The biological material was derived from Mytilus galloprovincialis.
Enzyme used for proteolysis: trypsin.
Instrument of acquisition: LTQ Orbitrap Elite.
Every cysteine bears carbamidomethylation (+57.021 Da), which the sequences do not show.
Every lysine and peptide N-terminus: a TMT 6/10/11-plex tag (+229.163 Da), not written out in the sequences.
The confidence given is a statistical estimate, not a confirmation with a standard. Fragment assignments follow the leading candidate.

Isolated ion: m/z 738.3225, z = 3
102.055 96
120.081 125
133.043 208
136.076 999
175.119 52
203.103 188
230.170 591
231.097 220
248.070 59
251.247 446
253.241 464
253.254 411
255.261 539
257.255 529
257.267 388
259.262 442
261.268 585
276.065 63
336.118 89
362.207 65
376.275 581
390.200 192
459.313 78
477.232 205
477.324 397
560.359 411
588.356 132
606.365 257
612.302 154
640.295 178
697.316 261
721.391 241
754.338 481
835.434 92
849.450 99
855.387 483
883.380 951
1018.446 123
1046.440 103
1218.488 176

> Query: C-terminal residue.
K, lysine.

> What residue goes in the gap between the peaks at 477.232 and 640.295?
Gap: 163.063 | Match: tyrosine (Y) | Residue mass: 163.063

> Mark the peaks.
y1	376.275
y2	477.324
y3	606.365
y4	721.391
y5	835.434
b1	390.200
b2	477.232
b3	640.295
b4	697.316
b5	754.338
b6	883.380
b7	1046.440
b9	1218.488
y2-H2O	459.313
y3-H2O	588.356
a1	362.207
a3	612.302
a6	855.387
a7	1018.446
internal ET-CO	203.103
internal ET	231.097
internal DC-CO	248.070
internal DC	276.065
internal YGD	336.118
immonium E	102.055
immonium C(cam)	133.043
immonium Y	136.076
cleaved tag	230.170

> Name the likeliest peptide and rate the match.
CSYGGEYGDCNDETK (99%)

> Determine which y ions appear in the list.
y1, y2, y3, y4 and y5.

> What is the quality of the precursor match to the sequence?
Calc. m/z 738.3224, error +0.1 ppm.

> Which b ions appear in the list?
b1, b2, b3, b4, b5, b6, b7 and b9.

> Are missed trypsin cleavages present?
No site was missed.